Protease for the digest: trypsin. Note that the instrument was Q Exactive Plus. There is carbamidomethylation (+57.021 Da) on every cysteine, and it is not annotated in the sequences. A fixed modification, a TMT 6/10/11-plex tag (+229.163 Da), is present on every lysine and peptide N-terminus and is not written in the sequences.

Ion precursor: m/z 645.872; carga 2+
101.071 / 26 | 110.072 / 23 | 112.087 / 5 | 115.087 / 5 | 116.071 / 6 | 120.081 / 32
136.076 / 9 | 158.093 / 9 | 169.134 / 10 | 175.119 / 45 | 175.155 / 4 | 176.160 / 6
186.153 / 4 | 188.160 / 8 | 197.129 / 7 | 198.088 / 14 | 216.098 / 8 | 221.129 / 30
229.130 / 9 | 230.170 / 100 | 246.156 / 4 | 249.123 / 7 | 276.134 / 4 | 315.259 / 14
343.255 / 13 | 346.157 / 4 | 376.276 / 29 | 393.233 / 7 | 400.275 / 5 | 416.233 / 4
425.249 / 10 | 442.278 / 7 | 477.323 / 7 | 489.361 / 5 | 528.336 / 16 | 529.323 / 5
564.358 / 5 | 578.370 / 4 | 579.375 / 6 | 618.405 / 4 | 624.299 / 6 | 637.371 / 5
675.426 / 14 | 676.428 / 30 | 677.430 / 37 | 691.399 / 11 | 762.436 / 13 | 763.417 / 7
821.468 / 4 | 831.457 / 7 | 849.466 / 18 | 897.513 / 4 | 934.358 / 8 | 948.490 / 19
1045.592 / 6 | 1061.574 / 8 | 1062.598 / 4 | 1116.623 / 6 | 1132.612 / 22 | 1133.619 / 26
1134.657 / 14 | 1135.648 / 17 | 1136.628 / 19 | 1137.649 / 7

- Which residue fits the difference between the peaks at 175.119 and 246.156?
  Here the gap is 71.037, a match for alanine (A) with its residue mass of 71.037.

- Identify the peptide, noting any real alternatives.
  #1 LGQYASPVAR: 99%

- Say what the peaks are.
  101.071 imm(Q); 112.087 imm(R-17); 136.076 imm(Y); 158.093 y1-17; 175.119 y1; 229.130 y2-17; 230.170 cleaved tag; 246.156 y2; 315.259 a1; 343.255 b1; 400.275 b2; 425.249 y4-17; 442.278 y4; 528.336 b3; 691.399 b4; 762.436 b5; 763.417 y7; 821.468 a6; 831.457 b6-18; 849.466 b6; 948.490 y9; 1045.592 b8; 1116.623 b9